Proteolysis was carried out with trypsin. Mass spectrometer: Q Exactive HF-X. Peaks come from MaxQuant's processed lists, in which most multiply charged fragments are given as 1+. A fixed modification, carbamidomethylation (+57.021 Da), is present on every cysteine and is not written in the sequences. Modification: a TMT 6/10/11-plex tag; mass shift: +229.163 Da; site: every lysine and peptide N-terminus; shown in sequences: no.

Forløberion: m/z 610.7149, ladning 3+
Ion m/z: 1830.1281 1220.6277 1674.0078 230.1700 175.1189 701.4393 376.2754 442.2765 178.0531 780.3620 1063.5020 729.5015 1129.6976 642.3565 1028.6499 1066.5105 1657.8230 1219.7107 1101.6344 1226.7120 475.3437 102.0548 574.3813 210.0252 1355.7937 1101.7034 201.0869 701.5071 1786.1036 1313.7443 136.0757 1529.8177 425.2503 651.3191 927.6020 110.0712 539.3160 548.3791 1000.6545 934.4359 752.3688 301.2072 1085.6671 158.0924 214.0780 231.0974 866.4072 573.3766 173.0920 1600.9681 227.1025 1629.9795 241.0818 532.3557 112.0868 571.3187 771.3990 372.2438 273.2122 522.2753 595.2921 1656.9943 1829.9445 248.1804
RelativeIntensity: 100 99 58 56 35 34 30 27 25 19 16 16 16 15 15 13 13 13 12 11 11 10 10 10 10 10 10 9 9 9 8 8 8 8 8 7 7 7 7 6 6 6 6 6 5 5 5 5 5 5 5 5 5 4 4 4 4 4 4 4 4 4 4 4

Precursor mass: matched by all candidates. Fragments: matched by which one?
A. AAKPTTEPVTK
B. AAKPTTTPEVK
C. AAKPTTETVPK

B. Per candidate, the matched b and y ions number 7 for A, 11 for B and 7 for C.

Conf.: 99%
Peaks accounted for:
- 1830.13: parent
- 230.17: intact tag
- 701.44: y4
- 376.28: y1
- 729.50: b3
- 1129.70: b7
- 1028.65: b6
- 1101.63: y8
- 475.34: y2
- 102.05: immonium E
- 1355.79: b9
- 1101.70: a7
- 701.51: a3
- 927.60: b5
- 1000.65: a6
- 301.21: b1
- 372.24: b2
- 273.21: a1